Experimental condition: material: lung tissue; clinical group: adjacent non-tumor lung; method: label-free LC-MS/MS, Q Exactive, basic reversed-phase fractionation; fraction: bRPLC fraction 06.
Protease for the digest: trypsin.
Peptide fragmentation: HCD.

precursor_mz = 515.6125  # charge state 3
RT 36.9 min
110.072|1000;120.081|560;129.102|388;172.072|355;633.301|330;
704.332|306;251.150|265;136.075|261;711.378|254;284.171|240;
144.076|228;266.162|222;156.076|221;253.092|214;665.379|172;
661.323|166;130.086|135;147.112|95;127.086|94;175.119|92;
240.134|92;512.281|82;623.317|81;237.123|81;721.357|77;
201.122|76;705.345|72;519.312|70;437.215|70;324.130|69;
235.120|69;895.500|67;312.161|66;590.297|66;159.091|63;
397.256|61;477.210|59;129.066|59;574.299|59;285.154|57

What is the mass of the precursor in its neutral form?
First m/z − 1.00728, then × 3: 1543.816 Da.

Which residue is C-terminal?
Residue: lysine (K).

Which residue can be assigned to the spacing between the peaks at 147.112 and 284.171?
The residue matching the gap of 137.059 is histidine (H), residue mass 137.059.

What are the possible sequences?
(carb)-QLLHDALAQDLHK - 0.99

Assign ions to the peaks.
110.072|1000 H immonium;120.081|560 ?;129.102|388 y1-H2O;172.072|355 b1;633.301|330 b5-NH3;
704.332|306 b6-NH3;251.150|265 int. LH;136.075|261 ?;711.378|254 y6;284.171|240 y2;
144.076|228 a1;266.162|222 y2-H2O;156.076|221 ?;253.092|214 int. HD;665.379|172 ?;
661.323|166 ?;130.086|135 y1-NH3;147.112|95 y1;127.086|94 ?;175.119|92 ?;
240.134|92 ?;512.281|82 y4;623.317|81 y5-NH3;237.123|81 ?;721.357|77 b6;
201.122|76 ?;705.345|72 ?;519.312|70 ?;437.215|70 int. LHDA;324.130|69 int. HDA;
235.120|69 ?;895.500|67 y8;312.161|66 y5-NH3++;590.297|66 ?;159.091|63 ?;
397.256|61 y3;477.210|59 ?;129.066|59 ?;574.299|59 y10++;285.154|57 b2

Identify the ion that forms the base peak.
The peak at m/z 110.072 is assigned to H immonium, which represents the immonium ion of histidine.